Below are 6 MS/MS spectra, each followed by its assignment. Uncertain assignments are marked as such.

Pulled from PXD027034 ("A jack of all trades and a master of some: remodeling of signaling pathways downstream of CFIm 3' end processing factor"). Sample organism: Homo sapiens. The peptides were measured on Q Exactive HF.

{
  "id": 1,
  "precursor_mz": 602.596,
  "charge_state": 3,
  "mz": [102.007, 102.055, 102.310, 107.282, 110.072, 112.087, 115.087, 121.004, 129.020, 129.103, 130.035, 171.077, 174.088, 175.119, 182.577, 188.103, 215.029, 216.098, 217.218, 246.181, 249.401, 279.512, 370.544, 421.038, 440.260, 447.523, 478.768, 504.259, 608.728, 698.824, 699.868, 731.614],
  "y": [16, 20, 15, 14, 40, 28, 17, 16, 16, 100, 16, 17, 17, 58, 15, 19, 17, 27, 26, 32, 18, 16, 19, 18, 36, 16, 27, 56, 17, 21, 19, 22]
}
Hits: none found

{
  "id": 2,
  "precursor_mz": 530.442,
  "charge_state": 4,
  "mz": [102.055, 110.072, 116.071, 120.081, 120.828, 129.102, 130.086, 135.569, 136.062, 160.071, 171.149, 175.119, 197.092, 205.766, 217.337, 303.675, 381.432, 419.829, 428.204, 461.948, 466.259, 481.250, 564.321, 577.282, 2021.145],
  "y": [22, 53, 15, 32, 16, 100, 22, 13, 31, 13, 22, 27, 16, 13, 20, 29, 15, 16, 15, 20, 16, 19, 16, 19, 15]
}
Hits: unidentified

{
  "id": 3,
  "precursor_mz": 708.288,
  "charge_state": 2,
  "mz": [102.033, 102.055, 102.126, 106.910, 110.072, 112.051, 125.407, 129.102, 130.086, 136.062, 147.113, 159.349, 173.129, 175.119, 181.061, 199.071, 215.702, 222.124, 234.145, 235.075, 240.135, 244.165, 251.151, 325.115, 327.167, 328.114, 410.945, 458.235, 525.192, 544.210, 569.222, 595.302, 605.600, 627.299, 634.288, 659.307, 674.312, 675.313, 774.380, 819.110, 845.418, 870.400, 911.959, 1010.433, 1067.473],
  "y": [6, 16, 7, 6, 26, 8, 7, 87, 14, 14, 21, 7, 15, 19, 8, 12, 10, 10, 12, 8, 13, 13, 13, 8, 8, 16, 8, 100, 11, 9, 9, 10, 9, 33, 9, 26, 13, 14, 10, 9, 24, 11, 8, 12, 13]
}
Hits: unknown

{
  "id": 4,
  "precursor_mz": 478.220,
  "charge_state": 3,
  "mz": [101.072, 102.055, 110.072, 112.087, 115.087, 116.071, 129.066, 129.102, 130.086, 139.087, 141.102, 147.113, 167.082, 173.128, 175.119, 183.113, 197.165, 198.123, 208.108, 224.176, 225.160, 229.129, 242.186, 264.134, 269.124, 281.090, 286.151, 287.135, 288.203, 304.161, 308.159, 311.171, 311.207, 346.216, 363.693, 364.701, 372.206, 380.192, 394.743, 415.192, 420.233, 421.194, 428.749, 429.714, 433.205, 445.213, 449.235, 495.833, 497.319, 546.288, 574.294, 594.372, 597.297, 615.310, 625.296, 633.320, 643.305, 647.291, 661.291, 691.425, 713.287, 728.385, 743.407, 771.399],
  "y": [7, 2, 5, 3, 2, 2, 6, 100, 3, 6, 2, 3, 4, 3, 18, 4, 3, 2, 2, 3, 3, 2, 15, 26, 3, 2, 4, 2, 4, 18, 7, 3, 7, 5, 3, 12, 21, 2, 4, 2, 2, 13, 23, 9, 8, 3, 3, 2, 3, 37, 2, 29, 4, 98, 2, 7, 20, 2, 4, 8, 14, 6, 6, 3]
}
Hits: unassigned

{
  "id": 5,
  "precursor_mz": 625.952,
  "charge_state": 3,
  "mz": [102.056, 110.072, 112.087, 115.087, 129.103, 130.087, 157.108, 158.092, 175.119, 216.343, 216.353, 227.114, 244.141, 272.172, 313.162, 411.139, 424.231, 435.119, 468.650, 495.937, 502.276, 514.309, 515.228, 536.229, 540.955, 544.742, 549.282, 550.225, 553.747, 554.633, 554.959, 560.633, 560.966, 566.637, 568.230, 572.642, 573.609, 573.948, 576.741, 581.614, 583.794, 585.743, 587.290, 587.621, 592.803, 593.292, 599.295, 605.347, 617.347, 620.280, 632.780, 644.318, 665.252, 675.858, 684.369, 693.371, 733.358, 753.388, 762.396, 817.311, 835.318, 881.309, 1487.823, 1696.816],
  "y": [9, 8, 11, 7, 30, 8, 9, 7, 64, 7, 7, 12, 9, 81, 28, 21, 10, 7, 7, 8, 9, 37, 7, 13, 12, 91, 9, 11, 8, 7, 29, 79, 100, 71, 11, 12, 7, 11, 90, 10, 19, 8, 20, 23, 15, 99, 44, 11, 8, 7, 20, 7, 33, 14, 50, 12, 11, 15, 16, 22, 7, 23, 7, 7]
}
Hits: no reliable match

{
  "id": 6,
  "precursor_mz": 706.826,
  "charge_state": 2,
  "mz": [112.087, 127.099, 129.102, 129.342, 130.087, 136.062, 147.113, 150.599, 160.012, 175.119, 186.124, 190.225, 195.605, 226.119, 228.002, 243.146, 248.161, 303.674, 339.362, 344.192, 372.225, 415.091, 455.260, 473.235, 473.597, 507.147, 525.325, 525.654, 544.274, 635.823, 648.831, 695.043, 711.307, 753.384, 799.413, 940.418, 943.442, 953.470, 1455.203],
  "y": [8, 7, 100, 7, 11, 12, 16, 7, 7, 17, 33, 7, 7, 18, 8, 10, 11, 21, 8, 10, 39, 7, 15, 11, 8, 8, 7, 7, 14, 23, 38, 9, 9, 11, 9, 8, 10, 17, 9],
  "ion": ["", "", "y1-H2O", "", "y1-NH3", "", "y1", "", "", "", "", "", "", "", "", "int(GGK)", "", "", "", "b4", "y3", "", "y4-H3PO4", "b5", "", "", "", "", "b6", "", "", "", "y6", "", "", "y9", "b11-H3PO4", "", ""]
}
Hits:
#1 TGGKEAASGTT(+79.97)PQK (0.90)
Modifications: phosphorylation on T11; Monoisotopic mass: 1411.6344 Da; Organism: Homo sapiens; Order not fixed by the main ion series: T1-K4, A7-S8, G9-T11, P12-Q13